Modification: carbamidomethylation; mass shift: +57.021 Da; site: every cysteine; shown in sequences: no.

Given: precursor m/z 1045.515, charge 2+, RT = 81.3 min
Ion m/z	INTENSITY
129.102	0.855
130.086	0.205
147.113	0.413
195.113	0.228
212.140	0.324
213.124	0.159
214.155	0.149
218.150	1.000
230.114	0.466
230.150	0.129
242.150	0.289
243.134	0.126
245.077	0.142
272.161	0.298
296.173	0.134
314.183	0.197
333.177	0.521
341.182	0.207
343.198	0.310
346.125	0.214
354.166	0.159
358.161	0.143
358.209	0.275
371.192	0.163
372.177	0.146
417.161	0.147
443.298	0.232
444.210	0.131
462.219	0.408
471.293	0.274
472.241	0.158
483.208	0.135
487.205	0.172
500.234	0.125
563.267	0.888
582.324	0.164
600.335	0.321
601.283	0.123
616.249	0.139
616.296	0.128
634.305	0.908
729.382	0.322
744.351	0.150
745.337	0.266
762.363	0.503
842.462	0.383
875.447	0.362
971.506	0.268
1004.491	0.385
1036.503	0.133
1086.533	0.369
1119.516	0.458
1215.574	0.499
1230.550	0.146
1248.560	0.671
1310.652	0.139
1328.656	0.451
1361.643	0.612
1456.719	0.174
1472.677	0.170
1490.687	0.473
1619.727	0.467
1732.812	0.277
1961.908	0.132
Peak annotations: 129.102 = y(1)-H2O | 130.086 = y(1)-NH3 | 147.113 = y(1) | 212.140 = b(2)-H2O | 213.124 = b(2)-NH3 | 214.155 = int(QL-CO) | 218.150 = y(2) | 230.114 = int(TQ) | 230.150 = b(2) | 242.150 = int(QL) | 243.134 = int(LE) | 245.077 = int(ED) | 333.177 = y(3) | 341.182 = b(3)-NH3 | 343.198 = int(TQL) | 346.125 = int(TED) | 354.166 = int(LEE-H2O) | 358.161 = int(LED) | 358.209 = b(3) | 371.192 = int(QLE) | 372.177 = int(LEE) | 417.161 = int(ATED) | 443.298 = a(4) | 444.210 = y(4)-H2O | 462.219 = y(4) | 471.293 = b(4) | 472.241 = int(TQLE) | 487.205 = int(ELED) | 500.234 = int(QLEE) | 563.267 = y(5) | 582.324 = b(5)-H2O | 600.335 = b(5) | 616.296 = y(6)-H2O | 634.305 = y(6) | 729.382 = b(6) | 744.351 = y(7)-H2O | 745.337 = y(7)-NH3 | 762.363 = y(7) | 842.462 = b(7) | 875.447 = y(8) | 971.506 = b(8) | 1004.491 = y(9) | 1036.503 = p-H2O 2+ | 1086.533 = b(9) | 1119.516 = y(10) | 1215.574 = b(10) | 1230.550 = y(11)-H2O | 1248.560 = y(11) | 1310.652 = b(11)-H2O | 1328.656 = b(11) | 1361.643 = y(12) | 1456.719 = b(12) | 1472.677 = y(13)-H2O | 1490.687 = y(13) | 1619.727 = y(14) | 1732.812 = y(15) | 1961.908 = y(17)
Possible sequences:
- KTQLEELEDELQATEDAK	99%
PTMs: none; Calculated monoisotopic mass: 2089.0063 Da; Share of listed intensity explained: 94%; Measured neutral mass: 2089.015 Da; Order not shown by the fragments: none

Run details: The sample was sourced from Homo sapiens. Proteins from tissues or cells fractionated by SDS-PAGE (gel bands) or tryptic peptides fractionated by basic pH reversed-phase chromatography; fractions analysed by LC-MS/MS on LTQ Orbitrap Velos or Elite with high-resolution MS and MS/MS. Recorded for this sample: clinical group: histologically normal; time: adult; material: gallbladder; extract: basic reversed-phase peptide fractionation; method: basic reversed-phase fractionation, LTQ Orbitrap Elite; fraction: 19. Fragmentation type: HCD.